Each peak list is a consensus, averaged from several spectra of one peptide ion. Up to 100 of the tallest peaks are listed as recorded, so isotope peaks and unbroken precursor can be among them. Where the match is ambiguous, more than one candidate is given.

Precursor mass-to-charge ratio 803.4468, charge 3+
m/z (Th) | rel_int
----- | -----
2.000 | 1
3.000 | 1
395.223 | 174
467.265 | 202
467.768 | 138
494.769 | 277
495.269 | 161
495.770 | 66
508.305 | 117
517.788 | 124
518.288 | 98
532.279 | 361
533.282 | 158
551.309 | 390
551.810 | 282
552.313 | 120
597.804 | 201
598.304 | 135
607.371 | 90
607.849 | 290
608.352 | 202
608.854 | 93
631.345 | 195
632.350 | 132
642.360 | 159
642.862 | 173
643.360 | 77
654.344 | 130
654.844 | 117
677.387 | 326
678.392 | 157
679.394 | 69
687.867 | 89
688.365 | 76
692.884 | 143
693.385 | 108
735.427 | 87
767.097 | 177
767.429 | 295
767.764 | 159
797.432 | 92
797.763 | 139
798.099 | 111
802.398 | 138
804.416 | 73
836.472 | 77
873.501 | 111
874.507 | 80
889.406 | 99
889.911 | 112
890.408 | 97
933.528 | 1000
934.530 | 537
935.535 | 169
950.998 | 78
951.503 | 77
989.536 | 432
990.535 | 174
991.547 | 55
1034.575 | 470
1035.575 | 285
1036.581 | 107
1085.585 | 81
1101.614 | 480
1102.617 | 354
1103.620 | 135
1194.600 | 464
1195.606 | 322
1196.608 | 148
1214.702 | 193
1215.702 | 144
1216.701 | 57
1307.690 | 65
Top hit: LLVHDVPVDIIC(+57.02)TPTQVIFTK, probability 99%
Chemical formula: C111H182N26O31S | Share of listed intensity explained: 74% | Backbone bonds with an ion: 12 of 20
Fragment annotation: 395.223: y3, 467.265: y8^2+, 467.768: y8^2+ isotope, 494.769: b9^2+, 495.269: b9^2+ isotope, 495.770: b9^2+ 2nd isotope, 508.305: y4, 517.788: y9^2+, 518.288: y9^2+ isotope, 551.309: b10^2+, 551.810: b10^2+ isotope, 552.313: b10^2+ 2nd isotope, 597.804: y10^2+, 598.304: y10^2+ isotope, 607.371: y5, 607.849: b11^2+, 608.352: b11^2+ isotope, 608.854: b11^2+ 2nd isotope, 654.344: y11^2+, 654.844: y11^2+ isotope, 677.387: b6, 678.392: b6 isotope, 679.394: b6 2nd isotope, 687.867: b12^2+, 688.365: b12^2+ isotope, 735.427: y6, 797.432: p-18^3+, 797.763: p-18^3+ isotope, 798.099: p-18^3+ 2nd isotope, 836.472: y7, 873.501: b8, 874.507: b8 isotope, 933.528: y8, 934.530: y8 isotope, 935.535: y8 2nd isotope, 950.998: b17^2+, 951.503: b17^2+ isotope, 1034.575: y9, 1035.575: y9 isotope, 1036.581: y9 2nd isotope, 1101.614: b10, 1102.617: b10 isotope, 1103.620: b10 2nd isotope, 1194.600: y10, 1195.606: y10 isotope, 1196.608: y10 2nd isotope, 1214.702: b11, 1215.702: b11 isotope, 1216.701: b11 2nd isotope, 1307.690: y11

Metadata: The sample under study is from Zea mays. Fragmentation was done with CID.